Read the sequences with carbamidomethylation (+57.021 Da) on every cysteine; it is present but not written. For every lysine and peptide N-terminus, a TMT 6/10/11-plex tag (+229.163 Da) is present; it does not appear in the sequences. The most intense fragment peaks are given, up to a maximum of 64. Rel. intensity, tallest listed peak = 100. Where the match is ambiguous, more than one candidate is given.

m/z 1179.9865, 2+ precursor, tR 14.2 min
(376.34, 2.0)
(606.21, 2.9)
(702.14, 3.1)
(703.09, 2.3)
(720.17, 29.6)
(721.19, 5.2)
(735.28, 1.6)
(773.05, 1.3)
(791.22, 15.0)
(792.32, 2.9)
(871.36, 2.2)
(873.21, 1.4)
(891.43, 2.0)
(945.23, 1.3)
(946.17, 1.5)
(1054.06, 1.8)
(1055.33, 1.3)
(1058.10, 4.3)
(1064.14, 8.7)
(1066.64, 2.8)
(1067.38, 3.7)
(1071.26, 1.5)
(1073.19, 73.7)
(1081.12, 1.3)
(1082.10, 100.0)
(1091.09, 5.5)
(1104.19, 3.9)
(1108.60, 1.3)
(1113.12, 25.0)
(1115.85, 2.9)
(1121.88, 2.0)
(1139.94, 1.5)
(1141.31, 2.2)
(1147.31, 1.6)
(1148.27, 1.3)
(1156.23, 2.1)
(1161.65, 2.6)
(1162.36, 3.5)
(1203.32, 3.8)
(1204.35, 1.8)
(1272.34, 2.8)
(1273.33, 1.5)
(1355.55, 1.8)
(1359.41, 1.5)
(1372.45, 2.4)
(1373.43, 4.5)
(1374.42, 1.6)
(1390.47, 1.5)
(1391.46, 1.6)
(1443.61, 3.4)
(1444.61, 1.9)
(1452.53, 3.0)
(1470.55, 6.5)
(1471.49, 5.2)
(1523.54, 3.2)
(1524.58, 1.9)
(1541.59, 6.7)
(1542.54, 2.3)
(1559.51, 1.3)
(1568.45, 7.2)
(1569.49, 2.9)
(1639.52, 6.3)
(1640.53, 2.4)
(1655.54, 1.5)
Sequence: SNSSDAPGEES[+79.9663]SS[+79.9663]ETEK, probability 0.75; or SNSSDAPGEES[+79.9663]S[+79.9663]SETEK, probability 0.15; or SNSSDAPGEESS[+79.9663]S[+79.9663]ETEK, probability 0.05
Positional isomers that this scan does not fully resolve.
Taxon: Mus musculus; Neutral mass: 2357.958 Da
Annotation under the best match: 376.34: y1, 606.21: y3, 702.14: b5-H2O, 720.17: b5, 721.19: b5 isotope, 735.28: y4, 791.22: b6, 792.32: b6 isotope, 871.36: b7-NH3, 891.43: y6-H3PO4, 1156.23: y7, 1203.32: b10, 1204.35: b10 isotope, 1272.34: b11-H3PO4, 1273.33: b11-H3PO4 isotope, 1359.41: b12-H3PO4, 1373.43: y10-H3PO4, 1374.42: y10-H3PO4 isotope, 1470.55: y11-H3PO4, 1541.59: y12-H3PO4, 1542.54: y12-H3PO4 isotope, 1568.45: y11, 1569.49: y11 isotope, 1639.52: y12, 1640.53: y12 isotope, 1655.54: b14-H3PO4

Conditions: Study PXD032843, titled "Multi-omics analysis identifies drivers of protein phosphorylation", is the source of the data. Organism(s): Mus musculus. Experimental condition: strain: Collaborative Cross strains (mixed in multiplex); material: liver; treatment: fasted 6 hours; extract: Fe-NTA phosphopeptide enrichment; multiplexed samples: male and female mice of 58 Collaborative Cross strains plus pooled reference. Digestion protease: trypsin. Fragmentation was carried out by CID. Low-resolution MS/MS; allow 0.5 m/z on fragment masses.